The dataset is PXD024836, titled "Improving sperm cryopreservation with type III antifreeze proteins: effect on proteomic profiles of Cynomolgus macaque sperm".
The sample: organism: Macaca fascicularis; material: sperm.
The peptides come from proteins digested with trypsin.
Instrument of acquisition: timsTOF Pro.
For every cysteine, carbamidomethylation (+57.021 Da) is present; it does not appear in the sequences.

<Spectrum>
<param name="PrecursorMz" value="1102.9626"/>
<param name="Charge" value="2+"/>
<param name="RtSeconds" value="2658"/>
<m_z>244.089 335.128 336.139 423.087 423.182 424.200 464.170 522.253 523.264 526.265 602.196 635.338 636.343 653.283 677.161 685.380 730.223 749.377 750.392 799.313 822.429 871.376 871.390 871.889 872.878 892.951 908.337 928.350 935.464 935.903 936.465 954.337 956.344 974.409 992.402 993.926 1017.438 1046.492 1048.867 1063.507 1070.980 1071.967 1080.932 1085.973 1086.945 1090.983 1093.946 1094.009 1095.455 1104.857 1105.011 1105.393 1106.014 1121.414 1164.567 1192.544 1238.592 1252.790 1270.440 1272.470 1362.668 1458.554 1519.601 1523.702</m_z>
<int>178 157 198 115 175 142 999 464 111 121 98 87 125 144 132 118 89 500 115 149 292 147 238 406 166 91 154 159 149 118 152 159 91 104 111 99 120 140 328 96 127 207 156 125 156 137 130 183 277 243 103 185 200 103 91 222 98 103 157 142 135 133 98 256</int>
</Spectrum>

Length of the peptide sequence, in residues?
Residue count: 18.

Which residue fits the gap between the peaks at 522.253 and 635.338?
The distance between the peaks is 113.085, which fits the residue mass of leucine or isoleucine (L/I), 113.084.

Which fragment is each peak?
423.182 -> y_3+, 522.253 -> y_4+, 635.338 -> y_5+, 749.377 -> y_6+, 935.464 -> y_7+, 1063.507 -> y_8+, 1164.567 -> y_9+, 871.390 -> y_14++, 935.903 -> y_15++, 335.128 -> b_3+, 464.170 -> b_4+, 954.337 -> b_8+, 685.380 -> y_6-CH4SO+, 1046.492 -> y_8-NH3+, 1093.946 -> precursor-H2O++, 871.889 -> y_14++ M+1, 936.465 -> y_7+ M+1

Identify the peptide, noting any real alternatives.
GYNEPDDYSTQWNLVM[Oxidation]EK (confidence 0.99)